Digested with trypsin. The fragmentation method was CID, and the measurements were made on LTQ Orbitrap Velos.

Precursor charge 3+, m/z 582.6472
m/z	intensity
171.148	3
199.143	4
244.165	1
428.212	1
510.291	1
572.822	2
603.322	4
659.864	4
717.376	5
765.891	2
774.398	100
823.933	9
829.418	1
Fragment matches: 244.165 (y2), 510.291 (y8 2+), 603.322 (y10 2+), 659.864 (y11 2+), 717.376 (y12 2+), 774.398 (y13 2+), 823.933 (y14 2+), 199.143 (b2), 428.212 (b4), 765.891 (y13-NH3 2+), 171.148 (a2)
Best candidate: VVNDLGEEKEYIIPK (confidence 99%)
Mass error: -2.8 ppm | Cleavages seen: 7 of 14 | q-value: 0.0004 | Neutral mass: 1744.920 Da | Residues whose order the peaks leave open: G6-E7, E8-I13, P14-K15